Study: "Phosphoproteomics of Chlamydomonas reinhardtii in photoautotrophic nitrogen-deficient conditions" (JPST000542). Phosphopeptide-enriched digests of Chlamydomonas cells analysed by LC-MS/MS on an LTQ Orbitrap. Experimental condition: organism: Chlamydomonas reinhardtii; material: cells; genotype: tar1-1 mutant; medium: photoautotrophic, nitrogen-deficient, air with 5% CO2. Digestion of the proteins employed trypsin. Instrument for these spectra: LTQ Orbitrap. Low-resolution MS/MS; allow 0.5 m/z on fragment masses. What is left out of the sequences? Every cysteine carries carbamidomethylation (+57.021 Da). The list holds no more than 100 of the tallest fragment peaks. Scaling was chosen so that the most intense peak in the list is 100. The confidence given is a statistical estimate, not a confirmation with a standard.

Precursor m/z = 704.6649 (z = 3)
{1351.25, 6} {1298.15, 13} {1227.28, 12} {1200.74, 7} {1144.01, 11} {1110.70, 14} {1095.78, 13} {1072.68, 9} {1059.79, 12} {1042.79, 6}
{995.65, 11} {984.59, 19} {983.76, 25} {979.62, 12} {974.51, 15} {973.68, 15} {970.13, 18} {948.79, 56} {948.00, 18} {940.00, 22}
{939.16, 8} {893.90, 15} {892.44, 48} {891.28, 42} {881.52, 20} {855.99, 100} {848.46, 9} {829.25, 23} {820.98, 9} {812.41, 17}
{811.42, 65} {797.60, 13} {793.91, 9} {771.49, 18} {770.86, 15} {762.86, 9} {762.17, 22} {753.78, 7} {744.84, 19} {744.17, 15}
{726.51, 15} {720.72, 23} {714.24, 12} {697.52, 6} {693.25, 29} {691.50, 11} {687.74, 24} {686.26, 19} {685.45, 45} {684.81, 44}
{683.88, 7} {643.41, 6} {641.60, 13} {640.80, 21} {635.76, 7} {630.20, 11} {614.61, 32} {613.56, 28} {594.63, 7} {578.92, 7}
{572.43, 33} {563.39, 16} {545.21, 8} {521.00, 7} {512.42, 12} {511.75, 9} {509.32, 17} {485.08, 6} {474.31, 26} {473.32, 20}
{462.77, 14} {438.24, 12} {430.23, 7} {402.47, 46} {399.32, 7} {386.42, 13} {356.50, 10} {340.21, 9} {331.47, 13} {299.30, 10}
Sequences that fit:
1) S[Phospho]EGGTSEQLAADAAATVAALAK (confidence 80%)
2) SEGGTS[Phospho]EQLAADAAATVAALAK (confidence 5%)
Observed mass: 2110.973 Da
Fragment matches (first sequence): y3 = 331.47 | y4 = 402.47 | y5 = 473.32 | y6 = 572.43 | y12 = 1072.68 | y15++ = 693.25 | b14++ = 684.81 | b15++ = 720.72 | b16++ = 770.86 | b18++ = 855.99 | b19++ = 891.28 | b20++ = 948.00 | b21++ = 983.76 | y8-H2O = 726.51 | y9-H2O = 797.60 | y15-H2O++ = 683.88 | b7-H3PO4 = 630.20 | b14-H3PO4++ = 635.76 | b17-H2O++ = 811.42 | b20-H2O++ = 939.16 | b21-H2O++ = 974.51